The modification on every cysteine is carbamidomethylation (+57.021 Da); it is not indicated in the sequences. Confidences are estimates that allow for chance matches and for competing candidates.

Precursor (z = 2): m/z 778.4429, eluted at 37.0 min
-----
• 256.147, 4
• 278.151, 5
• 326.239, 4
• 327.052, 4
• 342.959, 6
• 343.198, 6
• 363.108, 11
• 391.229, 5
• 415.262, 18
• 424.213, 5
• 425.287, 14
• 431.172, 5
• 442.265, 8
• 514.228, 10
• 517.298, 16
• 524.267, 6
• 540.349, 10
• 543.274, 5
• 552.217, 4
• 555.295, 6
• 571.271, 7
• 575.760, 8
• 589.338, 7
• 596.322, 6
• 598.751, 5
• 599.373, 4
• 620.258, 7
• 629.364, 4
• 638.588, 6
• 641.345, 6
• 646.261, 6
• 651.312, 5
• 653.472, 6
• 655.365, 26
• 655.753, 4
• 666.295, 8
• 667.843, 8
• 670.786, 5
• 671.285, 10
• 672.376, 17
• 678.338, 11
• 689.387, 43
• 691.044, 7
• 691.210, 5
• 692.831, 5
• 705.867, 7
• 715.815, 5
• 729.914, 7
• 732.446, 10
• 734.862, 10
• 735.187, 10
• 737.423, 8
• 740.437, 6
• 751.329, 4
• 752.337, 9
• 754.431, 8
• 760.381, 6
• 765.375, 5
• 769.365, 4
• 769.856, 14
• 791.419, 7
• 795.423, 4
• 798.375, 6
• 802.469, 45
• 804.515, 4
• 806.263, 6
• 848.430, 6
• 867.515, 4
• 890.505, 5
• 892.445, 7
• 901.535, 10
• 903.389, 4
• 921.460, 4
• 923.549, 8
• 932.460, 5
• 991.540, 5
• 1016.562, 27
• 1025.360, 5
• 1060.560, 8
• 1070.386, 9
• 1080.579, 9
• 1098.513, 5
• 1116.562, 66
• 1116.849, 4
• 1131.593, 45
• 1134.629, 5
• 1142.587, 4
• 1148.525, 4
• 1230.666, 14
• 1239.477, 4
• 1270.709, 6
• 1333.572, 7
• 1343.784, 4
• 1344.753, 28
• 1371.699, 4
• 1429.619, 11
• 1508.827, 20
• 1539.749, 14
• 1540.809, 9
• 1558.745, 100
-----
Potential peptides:
- IVIVDDVITAGTAIR (prob. 99%)
Chemical formula: C69H122N18O22 | Calculated monoisotopic mass: 1554.8981 Da | Precursor mass error: -17.3 ppm | Intensity explained: 27% | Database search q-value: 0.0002 | From protein: Orotate phosphoribosyltransferase (PDIGIT_LOCUS10275, A0A9W4ULP5) | Protein's organism: Periconia digitata | Observed mass: 1554.871 Da | Residues whose order the peaks leave open: I1-V2, T9-A10, G11-R15
What each peak is: b3+ 326.239 | int ITAG 343.198 | y9-H2O++ 442.265 | y5+ 517.298 | b5+ 540.349 | b6+ 655.365 | y13++ 672.376 | y7+ 689.387 | b7+ 754.431 | y8+ 802.469 | b8+ 867.515 | y9+ 901.535 | y10+ 1016.562 | y11+ 1131.593 | y12+ 1230.666

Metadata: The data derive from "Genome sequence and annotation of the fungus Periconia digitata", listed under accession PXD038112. Sample from Periconia digitata. Digestion of the proteins employed trypsin. The experiment used timsTOF Pro as its mass spectrometer.